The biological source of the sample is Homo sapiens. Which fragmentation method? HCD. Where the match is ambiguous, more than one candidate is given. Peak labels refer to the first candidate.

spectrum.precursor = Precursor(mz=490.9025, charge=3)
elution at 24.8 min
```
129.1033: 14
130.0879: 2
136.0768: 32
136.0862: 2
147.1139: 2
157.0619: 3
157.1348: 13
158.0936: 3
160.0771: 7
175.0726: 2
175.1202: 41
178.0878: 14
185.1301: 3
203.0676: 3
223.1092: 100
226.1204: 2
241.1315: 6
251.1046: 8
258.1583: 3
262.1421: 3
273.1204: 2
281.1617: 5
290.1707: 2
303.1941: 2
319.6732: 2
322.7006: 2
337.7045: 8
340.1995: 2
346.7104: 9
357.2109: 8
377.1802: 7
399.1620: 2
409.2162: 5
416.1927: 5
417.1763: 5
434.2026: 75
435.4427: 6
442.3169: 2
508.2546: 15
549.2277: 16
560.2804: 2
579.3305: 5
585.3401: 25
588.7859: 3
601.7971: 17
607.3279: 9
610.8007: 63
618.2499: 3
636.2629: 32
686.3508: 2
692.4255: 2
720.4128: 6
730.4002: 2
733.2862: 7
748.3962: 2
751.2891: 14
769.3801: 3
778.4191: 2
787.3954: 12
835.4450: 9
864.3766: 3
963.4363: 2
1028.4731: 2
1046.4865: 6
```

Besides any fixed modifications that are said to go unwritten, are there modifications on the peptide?
The answer is no.

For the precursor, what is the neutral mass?
1469.686 Da, found by subtracting 1.00728 from the m/z and multiplying the difference by 3.

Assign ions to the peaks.
175.1202 (y1); 377.1802 (y3); 434.2026 (y4); 549.2277 (y5); 636.2629 (y6); 751.2891 (y7); 864.3766 (y8); 963.4363 (y9); 560.2804 (y10^2); 610.8007 (y11^2); 251.1046 (b2); 508.2546 (b4); 607.3279 (b5); 720.4128 (b6); 158.0936 (y1-17); 273.1204 (y2-17); 416.1927 (y4-18); 417.1763 (y4-17); 618.2499 (y6-18); 733.2862 (y7-18); 601.7971 (y11-18^2); 409.2162 (b7-18^2); 223.1092 (a2); 579.3305 (a5); 175.0726 (internal DS-28); 203.0676 (internal DS); 258.1583 (internal TR); 136.0768 (immonium Y)

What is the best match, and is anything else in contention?
SYTRVLDSDGSDR - 99%

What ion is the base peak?
m/z 223.1092, ion a2, the first 2 residues (SY), charge 1+, minus CO.